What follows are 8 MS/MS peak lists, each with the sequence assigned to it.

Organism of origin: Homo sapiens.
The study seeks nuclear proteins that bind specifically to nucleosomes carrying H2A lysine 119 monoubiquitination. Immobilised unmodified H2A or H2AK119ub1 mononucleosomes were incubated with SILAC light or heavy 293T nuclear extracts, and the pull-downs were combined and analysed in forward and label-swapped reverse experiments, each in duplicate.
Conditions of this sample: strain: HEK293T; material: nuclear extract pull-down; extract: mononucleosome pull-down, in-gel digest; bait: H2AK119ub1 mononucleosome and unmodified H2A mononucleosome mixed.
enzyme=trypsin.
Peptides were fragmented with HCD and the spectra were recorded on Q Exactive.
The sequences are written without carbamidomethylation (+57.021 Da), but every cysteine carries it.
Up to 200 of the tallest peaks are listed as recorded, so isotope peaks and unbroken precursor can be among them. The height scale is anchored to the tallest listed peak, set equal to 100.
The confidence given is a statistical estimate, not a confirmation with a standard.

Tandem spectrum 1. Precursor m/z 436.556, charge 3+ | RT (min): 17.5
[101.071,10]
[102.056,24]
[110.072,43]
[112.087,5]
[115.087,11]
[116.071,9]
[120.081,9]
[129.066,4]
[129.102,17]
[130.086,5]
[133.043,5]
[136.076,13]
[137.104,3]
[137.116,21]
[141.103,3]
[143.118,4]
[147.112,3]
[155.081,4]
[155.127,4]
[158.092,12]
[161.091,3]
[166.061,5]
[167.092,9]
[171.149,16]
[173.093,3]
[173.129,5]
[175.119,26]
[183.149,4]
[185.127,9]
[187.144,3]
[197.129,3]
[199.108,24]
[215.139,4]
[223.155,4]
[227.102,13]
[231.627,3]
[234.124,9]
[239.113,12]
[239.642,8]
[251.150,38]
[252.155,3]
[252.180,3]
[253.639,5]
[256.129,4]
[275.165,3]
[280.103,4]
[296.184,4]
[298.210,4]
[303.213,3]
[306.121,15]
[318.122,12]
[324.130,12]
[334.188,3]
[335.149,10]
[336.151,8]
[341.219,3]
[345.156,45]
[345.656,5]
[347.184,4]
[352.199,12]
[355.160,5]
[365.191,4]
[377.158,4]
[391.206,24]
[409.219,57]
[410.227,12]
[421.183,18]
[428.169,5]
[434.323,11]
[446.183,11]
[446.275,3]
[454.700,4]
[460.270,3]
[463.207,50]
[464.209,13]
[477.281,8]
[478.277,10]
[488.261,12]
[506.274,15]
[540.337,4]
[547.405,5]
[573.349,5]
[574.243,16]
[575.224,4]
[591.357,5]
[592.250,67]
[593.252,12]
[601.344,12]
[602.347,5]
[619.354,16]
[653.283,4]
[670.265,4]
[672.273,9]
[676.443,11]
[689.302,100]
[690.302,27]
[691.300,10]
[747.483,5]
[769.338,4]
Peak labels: imm Q = 101.071, imm E = 102.056, imm H = 110.072, imm R-NH3 = 112.087, imm C(cam) = 133.043, int GP = 155.081, y1-NH3 = 158.092, y1 = 175.119, int PE-CO = 199.108, a2 = 223.155, int PE = 227.102, int HT = 239.113, b2 = 251.150, b2 isotope = 252.155, b5++ = 253.639, int TGP = 256.129, y2-NH3 = 318.122, b3-H2O = 334.188, y2 = 335.149, y5++ = 345.156, y5++ isotope = 345.656, b3 = 352.199, int PEQ = 355.160, b4-H2O = 391.206, b4 = 409.219, b4 isotope = 410.227, y3-NH3 = 446.183, y3 = 463.207, y3 isotope = 464.209, a5 = 478.277, b5-H2O = 488.261, b5 = 506.274, y4-H2O = 574.243, y4-NH3 = 575.224, a6 = 591.357, y4 = 592.250, y4 isotope = 593.252, b6-H2O = 601.344, b6-H2O isotope = 602.347, b6 = 619.354, y5-NH3 = 672.273, y5 = 689.302, y5 isotope = 690.302, y5 2nd isotope = 691.300
Ranking:
* LHTGPLPEQCR 99%

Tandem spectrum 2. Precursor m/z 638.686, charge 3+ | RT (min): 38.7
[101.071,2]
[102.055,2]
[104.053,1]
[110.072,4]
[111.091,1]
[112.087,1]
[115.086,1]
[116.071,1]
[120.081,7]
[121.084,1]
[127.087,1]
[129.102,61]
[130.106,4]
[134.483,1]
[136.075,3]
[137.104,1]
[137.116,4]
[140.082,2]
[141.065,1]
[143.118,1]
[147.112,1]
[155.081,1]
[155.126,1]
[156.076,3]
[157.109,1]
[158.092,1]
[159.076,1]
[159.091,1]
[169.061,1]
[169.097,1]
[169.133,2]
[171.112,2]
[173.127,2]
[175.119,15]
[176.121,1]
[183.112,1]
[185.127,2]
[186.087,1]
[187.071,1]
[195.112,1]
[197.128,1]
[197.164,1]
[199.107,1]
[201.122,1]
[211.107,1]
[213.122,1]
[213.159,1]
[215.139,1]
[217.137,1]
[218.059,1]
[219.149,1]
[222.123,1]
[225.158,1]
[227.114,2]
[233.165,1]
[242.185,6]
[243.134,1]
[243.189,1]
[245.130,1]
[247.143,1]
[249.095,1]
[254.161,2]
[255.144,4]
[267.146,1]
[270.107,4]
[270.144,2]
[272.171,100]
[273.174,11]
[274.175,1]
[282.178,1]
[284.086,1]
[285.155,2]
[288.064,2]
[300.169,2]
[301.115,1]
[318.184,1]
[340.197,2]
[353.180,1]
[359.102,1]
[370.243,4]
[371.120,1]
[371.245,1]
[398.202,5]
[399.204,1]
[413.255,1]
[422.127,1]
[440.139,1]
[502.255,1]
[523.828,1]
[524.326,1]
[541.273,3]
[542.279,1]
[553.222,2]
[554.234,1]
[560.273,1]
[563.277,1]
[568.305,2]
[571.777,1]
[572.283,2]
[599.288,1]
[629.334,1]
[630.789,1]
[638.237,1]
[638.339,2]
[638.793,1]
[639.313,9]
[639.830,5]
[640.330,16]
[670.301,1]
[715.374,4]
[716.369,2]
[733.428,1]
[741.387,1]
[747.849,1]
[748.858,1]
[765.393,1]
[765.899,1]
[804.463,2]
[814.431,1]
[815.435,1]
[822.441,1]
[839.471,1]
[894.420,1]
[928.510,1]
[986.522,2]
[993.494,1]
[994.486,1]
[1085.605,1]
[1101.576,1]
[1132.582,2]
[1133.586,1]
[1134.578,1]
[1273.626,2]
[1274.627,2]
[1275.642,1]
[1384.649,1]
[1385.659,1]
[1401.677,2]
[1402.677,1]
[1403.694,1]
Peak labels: imm Q = 101.071, imm R-NH3 = 112.087, imm F = 120.081, imm F isotope = 121.084, int PG-CO = 127.087, int GI-CO = 143.118, int PG = 155.081, y1-H2O = 157.109, y1-NH3 = 158.092, int GI = 171.112, int SL-CO = 173.127, y1 = 175.119, y1 isotope = 176.121, int SL-H2O = 183.112, int QG = 186.087, int SL = 201.122, int LV = 213.159, int VF-CO = 219.149, b2-NH3 = 225.158, b2 = 242.185, b2 isotope = 243.189, int VF = 247.143, y2-H2O = 254.161, y2-NH3 = 255.144, int PGD = 270.107, y2 = 272.171, y2 isotope = 273.174, y2 2nd isotope = 274.175, int QGD = 301.115, b3 = 370.243, b3 isotope = 371.245, int KPGD = 398.202, int KPGD isotope = 399.204, y5 = 541.273, y5 isotope = 542.279, y8-NH3 = 822.441, y8 = 839.471, b9 = 928.510, y10 = 1085.605
Ranking:
* IKQGDSSLVFGIKPGDPR 90%

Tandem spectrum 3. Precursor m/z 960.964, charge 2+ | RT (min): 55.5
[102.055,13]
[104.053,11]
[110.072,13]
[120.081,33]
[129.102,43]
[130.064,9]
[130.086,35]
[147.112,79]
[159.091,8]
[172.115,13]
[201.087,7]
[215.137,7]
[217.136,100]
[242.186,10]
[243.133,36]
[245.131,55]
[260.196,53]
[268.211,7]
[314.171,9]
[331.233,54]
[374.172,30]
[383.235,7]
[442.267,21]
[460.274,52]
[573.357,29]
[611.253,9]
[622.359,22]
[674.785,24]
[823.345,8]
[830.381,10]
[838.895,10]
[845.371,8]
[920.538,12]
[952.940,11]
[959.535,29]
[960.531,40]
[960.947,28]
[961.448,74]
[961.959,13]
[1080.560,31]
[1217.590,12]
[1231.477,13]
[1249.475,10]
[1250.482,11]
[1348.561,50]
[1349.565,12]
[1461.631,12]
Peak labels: imm E = 102.055, imm M = 104.053, imm H = 110.072, imm F = 120.081, y1-H2O = 129.102, y1-NH3 = 130.086, y1 = 147.112, int EA = 201.087, int IE-CO = 215.137, a2 = 217.136, y2-H2O = 242.186, int IE = 243.133, b2 = 245.131, y2 = 260.196, int IEA = 314.171, y3 = 331.233, b3 = 374.172, y4-H2O = 442.267, y4 = 460.274, y5 = 573.357, b11++ = 674.785, b7-H2O = 823.345, y14-NH3++ = 830.381, y14++ = 838.895, y8 = 920.538, y9 = 1080.560, b10-H2O = 1231.477, b10 = 1249.475, b10 isotope = 1250.482, b11 = 1348.561, b11 isotope = 1349.565, b12 = 1461.631
Ranking:
* MIEENSHCTFVIEALK 99%

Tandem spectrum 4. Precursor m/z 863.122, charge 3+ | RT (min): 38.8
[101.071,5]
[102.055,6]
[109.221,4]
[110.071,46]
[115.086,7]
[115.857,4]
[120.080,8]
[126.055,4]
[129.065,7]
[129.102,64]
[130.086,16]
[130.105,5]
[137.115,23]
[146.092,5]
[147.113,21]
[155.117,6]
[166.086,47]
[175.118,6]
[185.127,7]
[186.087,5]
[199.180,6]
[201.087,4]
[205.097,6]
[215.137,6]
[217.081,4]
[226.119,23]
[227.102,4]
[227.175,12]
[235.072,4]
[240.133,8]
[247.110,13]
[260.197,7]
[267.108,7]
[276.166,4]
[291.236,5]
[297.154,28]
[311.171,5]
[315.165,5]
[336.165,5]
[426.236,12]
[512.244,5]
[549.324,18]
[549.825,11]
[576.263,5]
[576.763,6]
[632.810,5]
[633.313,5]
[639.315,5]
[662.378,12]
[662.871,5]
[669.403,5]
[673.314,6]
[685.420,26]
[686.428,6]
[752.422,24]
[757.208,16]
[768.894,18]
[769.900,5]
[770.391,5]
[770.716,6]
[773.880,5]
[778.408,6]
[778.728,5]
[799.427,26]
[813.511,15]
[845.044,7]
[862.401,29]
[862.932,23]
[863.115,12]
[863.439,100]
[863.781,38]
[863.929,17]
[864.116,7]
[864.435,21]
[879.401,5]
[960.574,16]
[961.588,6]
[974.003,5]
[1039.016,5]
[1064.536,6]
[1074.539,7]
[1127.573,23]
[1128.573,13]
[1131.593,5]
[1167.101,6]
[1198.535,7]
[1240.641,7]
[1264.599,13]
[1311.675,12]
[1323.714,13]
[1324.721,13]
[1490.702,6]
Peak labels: imm Q = 101.071, imm E = 102.055, imm H = 110.071, b2-H2O++ = 120.080, y1-H2O = 129.102, y1-NH3 = 130.086, y1-H2O isotope = 130.105, y1 = 147.113, b2-NH3 = 240.133, y2 = 260.197, b3-NH3 = 311.171, int PSQL = 426.236, y9++ = 549.324, y9++ isotope = 549.825, b10++ = 576.263, b10++ isotope = 576.763, b11++ = 632.810, b11++ isotope = 633.313, y11++ = 662.378, y6 = 685.420, y6 isotope = 686.428, b7 = 778.408, y7 = 813.511, precursor+++ = 863.115, b15-NH3++ = 879.401, y8 = 960.574, y16++ = 974.003, b11 = 1264.599, y11 = 1323.714, y11 isotope = 1324.721, b13 = 1490.702
Ranking:
* KQALAEHEDELPEHFKPSQLIK 90%

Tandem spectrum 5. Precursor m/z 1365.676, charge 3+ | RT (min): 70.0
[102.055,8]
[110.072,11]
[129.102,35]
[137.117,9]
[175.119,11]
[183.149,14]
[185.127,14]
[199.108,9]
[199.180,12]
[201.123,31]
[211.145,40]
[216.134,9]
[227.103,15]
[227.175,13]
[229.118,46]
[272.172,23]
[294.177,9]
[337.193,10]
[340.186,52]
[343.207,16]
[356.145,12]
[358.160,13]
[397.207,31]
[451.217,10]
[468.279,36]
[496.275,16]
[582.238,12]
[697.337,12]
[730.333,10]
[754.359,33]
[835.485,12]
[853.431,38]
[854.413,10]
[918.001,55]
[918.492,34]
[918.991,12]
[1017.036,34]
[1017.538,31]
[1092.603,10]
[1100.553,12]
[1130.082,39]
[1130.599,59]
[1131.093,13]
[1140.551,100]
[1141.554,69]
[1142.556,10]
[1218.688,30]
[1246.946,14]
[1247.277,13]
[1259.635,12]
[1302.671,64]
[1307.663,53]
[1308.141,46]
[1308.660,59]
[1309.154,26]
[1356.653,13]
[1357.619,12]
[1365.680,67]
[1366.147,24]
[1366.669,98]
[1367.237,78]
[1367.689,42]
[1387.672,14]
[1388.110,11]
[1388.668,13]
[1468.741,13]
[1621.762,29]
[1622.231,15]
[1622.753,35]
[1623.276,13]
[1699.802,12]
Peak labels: imm E = 102.055, y1 = 175.119, int PL-CO = 183.149, int AL = 185.127, int PT = 199.108, a2 = 201.123, int PL = 211.145, int SK = 216.134, int EP = 227.103, b2 = 229.118, y2 = 272.172, int EPL = 340.186, y3 = 343.207, int EEP = 356.145, b3 = 358.160, int PLEG = 397.207, int PLEGV = 496.275, int PEEPE = 582.238, b6 = 697.337, y6 = 730.333, b7 = 754.359, b8 = 853.431, y17++ = 918.001, y19++ = 1017.036, y19++ isotope = 1017.538, y21++ = 1130.082, y10 = 1140.551, y10 isotope = 1141.554, y10 2nd isotope = 1142.556, y24++ = 1307.663, y25++ = 1387.672, y13 = 1468.741, y29++ = 1621.762, y31++ = 1699.802
Ranking:
* VEEPLEGVGPWQCPEEPEPTPGLVLSKPALEEEEAPR 90%

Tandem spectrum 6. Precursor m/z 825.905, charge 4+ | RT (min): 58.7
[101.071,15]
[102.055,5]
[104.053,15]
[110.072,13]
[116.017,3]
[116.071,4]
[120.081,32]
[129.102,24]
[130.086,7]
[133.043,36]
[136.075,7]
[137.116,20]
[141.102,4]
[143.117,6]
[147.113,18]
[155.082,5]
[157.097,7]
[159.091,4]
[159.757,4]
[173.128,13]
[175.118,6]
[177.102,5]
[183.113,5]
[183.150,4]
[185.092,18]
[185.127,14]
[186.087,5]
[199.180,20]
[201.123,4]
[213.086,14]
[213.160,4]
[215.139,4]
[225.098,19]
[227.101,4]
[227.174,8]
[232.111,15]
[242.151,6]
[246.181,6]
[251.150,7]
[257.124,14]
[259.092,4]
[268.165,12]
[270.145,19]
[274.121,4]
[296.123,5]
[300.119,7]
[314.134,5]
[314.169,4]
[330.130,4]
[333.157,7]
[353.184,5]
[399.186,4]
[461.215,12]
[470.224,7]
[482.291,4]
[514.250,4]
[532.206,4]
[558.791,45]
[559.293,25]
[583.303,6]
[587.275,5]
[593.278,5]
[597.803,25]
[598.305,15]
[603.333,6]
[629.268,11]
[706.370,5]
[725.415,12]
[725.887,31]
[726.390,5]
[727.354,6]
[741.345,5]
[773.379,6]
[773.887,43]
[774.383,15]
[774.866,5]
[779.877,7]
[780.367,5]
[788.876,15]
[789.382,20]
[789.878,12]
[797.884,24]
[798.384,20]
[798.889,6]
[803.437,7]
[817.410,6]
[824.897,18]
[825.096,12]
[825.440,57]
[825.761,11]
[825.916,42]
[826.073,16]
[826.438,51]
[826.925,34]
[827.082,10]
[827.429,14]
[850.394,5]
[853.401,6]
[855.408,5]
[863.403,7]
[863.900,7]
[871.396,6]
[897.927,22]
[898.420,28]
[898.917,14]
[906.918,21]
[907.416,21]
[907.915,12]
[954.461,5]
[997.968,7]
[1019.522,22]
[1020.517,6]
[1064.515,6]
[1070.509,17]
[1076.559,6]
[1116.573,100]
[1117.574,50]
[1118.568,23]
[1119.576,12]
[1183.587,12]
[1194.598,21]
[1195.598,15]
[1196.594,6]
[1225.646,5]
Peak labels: imm E = 102.055, imm M = 104.053, imm H = 110.072, y1-H2O = 129.102, y1-NH3 = 130.086, imm C(cam) = 133.043, y1 = 147.113, int PS-CO = 157.097, int SI-CO = 173.128, b3++ = 177.102, int SI-H2O = 183.113, int PS = 185.092, int SI = 201.123, int PD = 213.086, int IV = 213.160, b2 = 225.098, y2 = 246.181, int EE = 259.092, int IC = 274.121, int PSE-H2O = 296.123, int PDS = 300.119, int PSE = 314.134, int PSETV = 514.250, int PDSTM = 532.206, y10++ = 558.791, y10++ isotope = 559.293, b10++ = 597.803, b10++ isotope = 598.305, y5 = 603.333, b6-H2O = 706.370, y14-NH3++ = 779.877, b14-H2O++ = 788.876, b14-NH3++ = 789.382, b14-NH3++ isotope = 789.878, b14++ = 797.884, b14++ isotope = 798.384, b14++ 2nd isotope = 798.889, y7 = 803.437, b15++ = 863.403, b15++ isotope = 863.900, b16-H2O++ = 897.927, b16-NH3++ = 898.420, b16-NH3++ isotope = 898.917, b16++ = 906.918, b16++ isotope = 907.416, b16++ 2nd isotope = 907.915, b17-H2O++ = 954.461, y9 = 1019.522, y9 isotope = 1020.517, b9-NH3 = 1064.515, y10 = 1116.573, y10 isotope = 1117.574, y10 2nd isotope = 1118.568, y10 3rd isotope = 1119.576, b10 = 1194.598, b10 isotope = 1195.598, b10 2nd isotope = 1196.594
Ranking:
* SHKENKVEEIPDSTMSICVPSETVDEIVK 90%

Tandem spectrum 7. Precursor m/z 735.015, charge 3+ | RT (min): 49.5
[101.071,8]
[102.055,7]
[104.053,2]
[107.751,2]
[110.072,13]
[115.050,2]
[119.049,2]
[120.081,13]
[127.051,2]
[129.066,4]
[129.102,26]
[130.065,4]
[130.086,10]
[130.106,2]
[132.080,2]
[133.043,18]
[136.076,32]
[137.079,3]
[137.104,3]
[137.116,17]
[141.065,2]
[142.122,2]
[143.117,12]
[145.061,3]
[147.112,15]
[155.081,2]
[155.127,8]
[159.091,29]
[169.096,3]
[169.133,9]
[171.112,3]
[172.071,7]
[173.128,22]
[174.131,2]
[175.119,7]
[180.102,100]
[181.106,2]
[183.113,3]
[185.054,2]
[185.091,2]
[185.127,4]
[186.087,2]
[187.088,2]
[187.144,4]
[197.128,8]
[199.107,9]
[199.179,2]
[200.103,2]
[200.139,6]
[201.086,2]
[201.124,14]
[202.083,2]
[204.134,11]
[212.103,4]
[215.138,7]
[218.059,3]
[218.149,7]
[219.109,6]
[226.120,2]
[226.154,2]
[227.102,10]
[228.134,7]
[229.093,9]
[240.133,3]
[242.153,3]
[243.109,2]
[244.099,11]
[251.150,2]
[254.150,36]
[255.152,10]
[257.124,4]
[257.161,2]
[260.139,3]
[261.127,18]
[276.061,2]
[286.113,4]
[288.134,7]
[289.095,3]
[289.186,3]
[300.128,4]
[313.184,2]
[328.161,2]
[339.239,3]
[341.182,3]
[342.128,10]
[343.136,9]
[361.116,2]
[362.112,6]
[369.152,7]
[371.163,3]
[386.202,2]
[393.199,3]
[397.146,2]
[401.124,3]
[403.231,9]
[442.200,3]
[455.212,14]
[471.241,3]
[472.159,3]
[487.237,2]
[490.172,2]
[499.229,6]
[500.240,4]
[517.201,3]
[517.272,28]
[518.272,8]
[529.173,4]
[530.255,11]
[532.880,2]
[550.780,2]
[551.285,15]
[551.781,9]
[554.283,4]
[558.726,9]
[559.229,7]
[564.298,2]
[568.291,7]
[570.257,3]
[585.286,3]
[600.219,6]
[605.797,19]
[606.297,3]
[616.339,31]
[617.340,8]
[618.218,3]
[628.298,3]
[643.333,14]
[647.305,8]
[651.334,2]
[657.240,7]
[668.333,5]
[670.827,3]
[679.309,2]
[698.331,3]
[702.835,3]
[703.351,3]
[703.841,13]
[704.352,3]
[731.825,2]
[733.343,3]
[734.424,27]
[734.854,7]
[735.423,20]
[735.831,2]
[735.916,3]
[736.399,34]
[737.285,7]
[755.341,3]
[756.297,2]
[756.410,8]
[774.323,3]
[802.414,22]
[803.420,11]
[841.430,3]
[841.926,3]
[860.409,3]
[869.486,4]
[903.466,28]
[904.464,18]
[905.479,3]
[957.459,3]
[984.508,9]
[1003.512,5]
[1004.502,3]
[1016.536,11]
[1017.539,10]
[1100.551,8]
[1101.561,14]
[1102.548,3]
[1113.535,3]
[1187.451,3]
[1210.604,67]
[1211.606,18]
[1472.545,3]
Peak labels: b2-H2O = 127.051, y1-H2O = 129.102, y1-NH3 = 130.086, y1-H2O isotope = 130.106, imm C(cam) = 133.043, b2 = 145.061, y1 = 147.112, imm W = 159.091, int GGG = 172.071, int GAG = 186.087, int AGA = 200.103, y2-H2O = 200.139, y2-NH3 = 201.124, b3 = 202.083, y2 = 218.149, int AGV = 228.134, int GGN = 229.093, int NGA = 243.109, int NAA = 257.124, int GGGN = 286.113, int CGA = 289.095, y3 = 289.186, int NNA = 300.128, int VNN = 328.161, b4 = 362.112, int NNAA = 371.163, y4-NH3 = 386.202, y7-NH3++ = 393.199, b5-H2O = 401.124, y4 = 403.231, b6-H2O = 472.159, b6 = 490.172, y5-NH3 = 500.240, y5 = 517.272, y5 isotope = 518.272, y11-NH3++ = 564.298, b8-H2O = 600.219, y6 = 616.339, y6 isotope = 617.340, b9-H2O = 657.240, b10 = 774.323, y7 = 802.414, y7 isotope = 803.420, y8 = 903.466, y8 isotope = 904.464
Ranking:
* SGGCGAGAGVGGGNGALTWVNNAAK 90%

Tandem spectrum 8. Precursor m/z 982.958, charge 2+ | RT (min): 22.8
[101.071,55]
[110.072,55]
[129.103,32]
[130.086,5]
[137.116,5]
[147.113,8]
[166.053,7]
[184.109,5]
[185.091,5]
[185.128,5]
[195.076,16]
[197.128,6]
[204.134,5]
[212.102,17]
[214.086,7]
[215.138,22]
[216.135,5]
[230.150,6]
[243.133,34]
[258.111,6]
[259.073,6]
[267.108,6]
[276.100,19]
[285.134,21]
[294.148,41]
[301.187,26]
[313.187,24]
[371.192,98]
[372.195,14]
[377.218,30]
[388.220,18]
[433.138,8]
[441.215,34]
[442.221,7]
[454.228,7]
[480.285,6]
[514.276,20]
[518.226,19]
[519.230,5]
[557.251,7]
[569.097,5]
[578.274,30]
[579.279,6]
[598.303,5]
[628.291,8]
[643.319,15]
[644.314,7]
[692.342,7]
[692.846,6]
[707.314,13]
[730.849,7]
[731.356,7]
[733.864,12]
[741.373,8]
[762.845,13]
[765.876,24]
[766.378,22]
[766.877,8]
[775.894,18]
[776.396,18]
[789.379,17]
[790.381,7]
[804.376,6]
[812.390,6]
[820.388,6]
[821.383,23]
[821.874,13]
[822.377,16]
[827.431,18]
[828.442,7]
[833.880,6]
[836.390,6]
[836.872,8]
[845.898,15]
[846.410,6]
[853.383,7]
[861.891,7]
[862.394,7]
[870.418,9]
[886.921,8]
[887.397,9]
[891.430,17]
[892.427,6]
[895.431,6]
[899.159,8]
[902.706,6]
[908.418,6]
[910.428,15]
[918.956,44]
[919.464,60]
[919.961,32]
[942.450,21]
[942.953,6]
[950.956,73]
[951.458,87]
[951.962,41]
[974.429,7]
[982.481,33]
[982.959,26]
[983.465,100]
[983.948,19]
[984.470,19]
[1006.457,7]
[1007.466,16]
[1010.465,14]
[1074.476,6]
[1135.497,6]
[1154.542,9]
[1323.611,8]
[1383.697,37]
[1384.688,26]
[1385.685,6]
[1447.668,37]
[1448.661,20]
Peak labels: imm Q = 101.071, imm H = 110.072, y1-H2O = 129.103, y1-NH3 = 130.086, y1 = 147.113, a2 = 215.138, y2-CH4SO = 230.150, b2 = 243.133, y2 = 294.148, int PSK = 313.187, b3 = 371.192, b3 isotope = 372.195, y3-CH4SO = 377.218, y3 = 441.215, y3 isotope = 442.221, b4-CH4SO = 454.228, y4-CH4SO = 514.276, b4 = 518.226, b4 isotope = 519.230, int PSKED = 557.251, y4 = 578.274, y4 isotope = 579.279, int PSKEDA = 628.291, y5-CH4SO = 643.319, y5 = 707.314, b13++ = 762.845, b7-H2O = 812.390, y6 = 820.388, b14++ = 836.390, y14-NH3++ = 853.383, y14++ = 861.891, y14++ isotope = 862.394, y7 = 891.430, y7 isotope = 892.427, precursor-CH4SO++ = 950.956, precursor-CH4SO++ isotope = 951.458, precursor-CH4SO++ 2nd isotope = 951.962, precursor-NH3++ = 974.429, precursor++ = 982.959, y8 = 1006.457, b9 = 1074.476, y9 = 1135.497, y12 = 1447.668, y12 isotope = 1448.661
Ranking:
* LEQM[+15.9949]PSKEDAIEHFM[+15.9949]K 99%